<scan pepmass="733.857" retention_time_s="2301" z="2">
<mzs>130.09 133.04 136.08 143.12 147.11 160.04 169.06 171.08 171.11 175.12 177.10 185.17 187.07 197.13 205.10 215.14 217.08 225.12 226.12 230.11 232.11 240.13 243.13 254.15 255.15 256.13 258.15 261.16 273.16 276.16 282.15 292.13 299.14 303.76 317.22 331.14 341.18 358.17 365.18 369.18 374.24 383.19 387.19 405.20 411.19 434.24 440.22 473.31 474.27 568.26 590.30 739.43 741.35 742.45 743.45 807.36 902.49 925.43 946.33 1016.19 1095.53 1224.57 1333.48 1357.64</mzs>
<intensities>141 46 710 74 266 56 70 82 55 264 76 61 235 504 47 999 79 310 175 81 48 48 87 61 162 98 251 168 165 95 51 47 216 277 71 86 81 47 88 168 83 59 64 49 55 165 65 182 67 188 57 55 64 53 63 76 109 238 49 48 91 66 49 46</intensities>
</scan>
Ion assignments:
- 215.14: a2
- 136.08: imm Y
- 225.12: b2-H2O
- 147.11: y1
- 258.15: y2-H2O
- 925.43: y7
- 187.07: internal-EG
- 568.26: y4
- 130.09: y1-NH3
- 276.16: y2
- 1095.53: y9
- 243.13: b2
- 230.11: internal-TQ
- 807.36: y6-NH3
- 143.12: internal-GL-CO
- 169.06: internal-EG-H2O
- 1224.57: y10
- 387.19: y3-H2O
- 171.11: internal-GL
- 411.19: b4-H2O
- 405.20: y3
- 292.13: internal-QY
- 358.17: internal-TQQ
Assignment: EIEGLTQQYEEK
Posterior probability: 0.99
Mods: none; Monoisotopic mass: 1465.6937 Da; Matched intensity: 49%; Backbone bonds with an ion: 7 of 11; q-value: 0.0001; Taxon: Equus caballus; Residues the ladder does not order: E1-I2, G4-L5, T6-Q8

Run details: Source species: Equus caballus. Proteolysis: trypsin. Measurements were performed with Q Exactive HF as the instrument.